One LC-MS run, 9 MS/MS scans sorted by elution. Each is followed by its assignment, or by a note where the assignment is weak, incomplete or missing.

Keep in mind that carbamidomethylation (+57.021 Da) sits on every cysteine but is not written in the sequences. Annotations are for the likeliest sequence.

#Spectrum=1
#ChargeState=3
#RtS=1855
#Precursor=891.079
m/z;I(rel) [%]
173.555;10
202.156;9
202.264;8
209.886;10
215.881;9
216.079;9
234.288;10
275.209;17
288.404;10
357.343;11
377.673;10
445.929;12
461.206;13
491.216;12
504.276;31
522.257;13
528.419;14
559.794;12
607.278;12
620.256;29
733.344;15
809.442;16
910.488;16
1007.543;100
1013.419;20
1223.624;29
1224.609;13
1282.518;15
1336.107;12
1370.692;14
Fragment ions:
mz,ion
275.209,y(2)
809.442,y(6)
910.488,y(7)
1007.543,y(8)
504.276,y(8) 2+
1223.624,y(10)
1370.692,y(11)
607.278,b(5)
1013.419,b(8)
559.794,y(9)-H2O 2+
461.206,b(4)-NH3
1282.518,b(11)-H2O
491.216,internal EPTY
620.256,internal PTYEE
733.344,internal PTYEEI
Putative peptide: SDKFEDQYEGTFSEPTYEEIKK with an M+1 precursor (confidence 90%)
Calculated mass: 2669.2021 Da | Intensity explained: 69% | Protein match: DUF2971 domain-containing protein (Fjoh_0116, A5FNR9) | Organism: Flavobacterium johnsoniae | Precursor neutral mass: 2670.215 Da (M+1 peak) | Stretches of unproven order: S1-E5, D6-Y8, E9-T11, S13-E14, Y17-I20

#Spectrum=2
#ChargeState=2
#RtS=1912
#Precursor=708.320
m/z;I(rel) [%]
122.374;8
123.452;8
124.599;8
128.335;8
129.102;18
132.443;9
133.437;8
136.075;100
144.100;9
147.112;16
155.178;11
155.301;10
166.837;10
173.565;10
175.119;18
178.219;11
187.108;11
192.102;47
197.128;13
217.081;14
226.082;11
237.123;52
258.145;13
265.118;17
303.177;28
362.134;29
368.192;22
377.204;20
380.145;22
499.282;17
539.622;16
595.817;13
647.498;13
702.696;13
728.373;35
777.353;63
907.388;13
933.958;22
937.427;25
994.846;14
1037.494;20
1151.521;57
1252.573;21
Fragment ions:
mz,ion
147.112,y(1)
377.204,y(3)
937.427,y(7)
1151.521,y(9)
1252.573,y(10)
265.118,b(2)
380.145,b(3)
129.102,y(1)-H2O
258.145,y(2)-H2O
362.134,b(3)-H2O
237.123,a(2)
217.081,internal TD
136.075,Y immonium
Putative peptide: YTDVW[Dioxidation]NDLTEK (confidence 85%)
Calculated mass: 1414.6252 Da | Intensity explained: 45% | Protein match: Isoleucine--tRNA ligase (ileS, A5FM29) | Organism: Flavobacterium johnsoniae | Precursor neutral mass: 1414.625 Da | Stretches of unproven order: W5-L8, T9-E10

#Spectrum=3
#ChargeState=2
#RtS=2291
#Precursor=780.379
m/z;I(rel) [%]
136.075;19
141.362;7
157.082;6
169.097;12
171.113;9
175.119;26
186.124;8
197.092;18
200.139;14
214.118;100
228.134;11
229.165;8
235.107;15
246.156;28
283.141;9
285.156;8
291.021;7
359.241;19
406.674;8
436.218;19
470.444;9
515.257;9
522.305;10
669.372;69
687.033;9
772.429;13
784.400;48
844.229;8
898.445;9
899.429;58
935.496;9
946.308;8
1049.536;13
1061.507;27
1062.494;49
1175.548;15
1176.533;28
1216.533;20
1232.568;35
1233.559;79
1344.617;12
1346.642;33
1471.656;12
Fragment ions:
mz,ion
175.119,y(1)
246.156,y(2)
359.241,y(3)
522.305,y(4)
669.372,y(5)
784.400,y(6)
899.429,y(7)
1062.494,y(8)
1176.533,y(9)
1233.559,y(10)
1346.642,y(11)
214.118,b(2)
1216.533,y(10)-NH3
197.092,b(2)-NH3
186.124,a(2)
171.113,internal LG
200.139,internal NL-CO
228.134,internal NL
285.156,internal NLG
136.075,Y immonium
Putative peptide: VNLGNYN[Deamidated]DFYIAR (confidence 95%)
Calculated mass: 1558.7416 Da | Intensity explained: 70% | Protein match: Peptidase family S9B, dipeptidylpeptidase IV domain protein (Fjoh_1419, A5FK22) | Organism: Flavobacterium johnsoniae | Precursor neutral mass: 1558.743 Da | Stretches of unproven order: V1-N2

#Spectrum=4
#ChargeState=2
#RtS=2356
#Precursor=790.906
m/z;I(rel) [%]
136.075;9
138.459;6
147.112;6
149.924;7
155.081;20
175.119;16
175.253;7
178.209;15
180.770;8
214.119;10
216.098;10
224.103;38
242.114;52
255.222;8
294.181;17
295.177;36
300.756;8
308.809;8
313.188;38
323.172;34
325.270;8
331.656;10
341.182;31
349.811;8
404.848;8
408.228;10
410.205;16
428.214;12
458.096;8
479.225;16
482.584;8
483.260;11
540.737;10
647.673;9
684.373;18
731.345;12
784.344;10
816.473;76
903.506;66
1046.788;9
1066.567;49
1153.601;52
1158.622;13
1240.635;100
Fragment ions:
mz,ion
175.119,y(1)
816.473,y(7)
903.506,y(8)
1066.567,y(9)
1153.601,y(10)
1240.635,y(11)
155.081,b(2)
242.114,b(3)
341.182,b(4)
428.214,b(5)
224.103,b(3)-H2O
323.172,b(4)-H2O
410.205,b(5)-H2O
214.119,a(3)
313.188,a(4)
136.075,Y immonium
Putative peptide: [Delta:H(2)C(2)]-AGSVSSYSPINAFVR (confidence 85%)
Calculated mass: 1579.7995 Da | Intensity explained: 67% | Protein match: YD repeat protein (Fjoh_0606, A5FMC0) | Organism: Flavobacterium johnsoniae | Precursor neutral mass: 1579.797 Da | Stretches of unproven order: A1-G2, P9-V14

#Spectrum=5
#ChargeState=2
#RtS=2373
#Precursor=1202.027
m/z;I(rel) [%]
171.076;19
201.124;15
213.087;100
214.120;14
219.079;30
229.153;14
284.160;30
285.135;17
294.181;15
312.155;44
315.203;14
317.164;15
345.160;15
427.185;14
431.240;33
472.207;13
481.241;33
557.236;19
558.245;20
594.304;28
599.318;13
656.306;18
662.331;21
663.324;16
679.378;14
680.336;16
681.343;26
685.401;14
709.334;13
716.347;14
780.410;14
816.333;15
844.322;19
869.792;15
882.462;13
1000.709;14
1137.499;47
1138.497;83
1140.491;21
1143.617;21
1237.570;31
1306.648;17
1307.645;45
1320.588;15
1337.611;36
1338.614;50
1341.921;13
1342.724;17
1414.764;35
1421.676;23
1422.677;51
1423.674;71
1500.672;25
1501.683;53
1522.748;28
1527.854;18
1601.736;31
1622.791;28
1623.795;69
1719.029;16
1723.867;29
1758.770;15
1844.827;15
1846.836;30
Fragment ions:
mz,ion
294.181,y(2)
431.240,y(3)
594.304,y(4)
709.334,y(5)
1137.499,y(9)
1337.611,y(11)
1500.672,y(12)
1844.827,y(16)
1320.588,y(11)-NH3
219.079,a(2)
1138.497,y(9) 13C
1338.614,y(11) 13C
1501.683,y(12) 13C
Putative peptide: DMPDVGGMVYTVGNEQDYHFK with an M+1 precursor (confidence 90%)
Calculated mass: 2401.0355 Da | Intensity explained: 26% | Protein match: Arginine--tRNA ligase (argS, A5FND6) | Organism: Flavobacterium johnsoniae | Precursor neutral mass: 2402.039 Da (M+1 peak) | Stretches of unproven order: D1-V5, G6-V9, T11-V12, G13-Q16, F20-K21

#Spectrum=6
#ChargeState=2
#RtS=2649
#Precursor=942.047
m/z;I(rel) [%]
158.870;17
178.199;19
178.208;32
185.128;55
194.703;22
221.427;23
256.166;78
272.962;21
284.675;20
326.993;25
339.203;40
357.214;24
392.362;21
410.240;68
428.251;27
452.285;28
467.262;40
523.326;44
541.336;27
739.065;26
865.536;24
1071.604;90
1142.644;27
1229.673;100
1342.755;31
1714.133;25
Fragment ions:
mz,ion
1071.604,y(10)
1142.644,y(11)
1229.673,y(12)
1342.755,y(13)
185.128,b(2)
256.166,b(3)
541.336,b(6)
452.285,b(5)-H2O
523.326,b(6)-H2O
357.214,internal AALT
467.262,internal PIANA
Putative peptide: IAALTAISAPIANAE[Methyl]TLTK (confidence 35%)
Precursor neutral mass: 1882.079 Da

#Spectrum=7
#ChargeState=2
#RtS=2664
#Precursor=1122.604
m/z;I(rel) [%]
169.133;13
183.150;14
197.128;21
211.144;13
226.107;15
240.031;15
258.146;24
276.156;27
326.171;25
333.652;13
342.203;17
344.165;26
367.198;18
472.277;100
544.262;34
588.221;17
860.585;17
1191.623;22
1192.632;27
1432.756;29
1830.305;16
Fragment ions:
mz,ion
276.156,y(2)
472.277,y(4)
1191.623,y(11)
1432.756,y(14)
211.144,b(2)
258.146,y(2)-H2O
183.150,a(2)
169.133,internal PV-CO
197.128,internal PV
326.171,internal VEP
344.165,internal PVM[Oxidation]
1192.632,y(11) 13C
Putative peptide: LPAPVM[Oxidation]SVAGLGVSFTVEPVEK with an M+1 precursor (confidence 55%)
Precursor neutral mass: 2243.193 Da (M+1 peak)

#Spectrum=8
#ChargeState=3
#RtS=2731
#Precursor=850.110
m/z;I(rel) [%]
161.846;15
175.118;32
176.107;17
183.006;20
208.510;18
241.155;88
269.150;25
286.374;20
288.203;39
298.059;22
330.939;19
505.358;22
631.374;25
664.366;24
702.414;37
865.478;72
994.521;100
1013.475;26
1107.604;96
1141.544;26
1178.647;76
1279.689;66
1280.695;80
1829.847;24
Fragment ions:
mz,ion
175.118,y(1)
288.203,y(2)
631.374,y(5)
702.414,y(6)
865.478,y(7)
994.521,y(8)
1107.604,y(9)
1178.647,y(10)
1279.689,y(11)
269.150,b(2)
1013.475,b(9)
1141.544,b(10)
664.366,b(6)-H2O
241.155,a(2)
1280.695,y(11) 13C
Putative peptide: [Delta:H(2)C(2)]-ELGDKLTDDQKTAIEYALTELR (confidence 90%)
Calculated mass: 2547.3068 Da | Intensity explained: 82% | Protein match: Chaperone protein DnaK (dnaK, A5FGL1) | Organism: Flavobacterium johnsoniae | Precursor neutral mass: 2547.308 Da | Stretches of unproven order: E1-L2, G3-D9, L18-E20

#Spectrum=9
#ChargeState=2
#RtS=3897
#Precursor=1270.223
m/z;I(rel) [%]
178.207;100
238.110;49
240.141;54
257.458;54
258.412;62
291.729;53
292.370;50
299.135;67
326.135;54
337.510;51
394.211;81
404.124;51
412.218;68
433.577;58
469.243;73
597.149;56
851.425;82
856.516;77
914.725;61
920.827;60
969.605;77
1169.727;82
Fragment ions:
mz,ion
856.516,y(8)
969.605,y(9)
1169.727,y(11)
299.135,b(3)
412.218,b(4)
469.243,b(5)
394.211,b(4)-H2O
851.425,b(9)-H2O
Putative peptide: [Delta:H(2)C(2)]-NGTIGLESAFGALLTVLPVETIVAK (confidence 40%)
Precursor neutral mass: 2538.431 Da

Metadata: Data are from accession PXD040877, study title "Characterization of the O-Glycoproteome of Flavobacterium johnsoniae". Origin (species): Flavobacterium johnsoniae UW101. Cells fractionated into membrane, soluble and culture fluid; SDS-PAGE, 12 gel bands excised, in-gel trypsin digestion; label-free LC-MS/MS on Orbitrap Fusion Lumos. Conditions of this sample: strain: UW101; extract: SDS-PAGE gel bands, trypsin digest. The protease used was trypsin. Instrument | Orbitrap Fusion Lumos.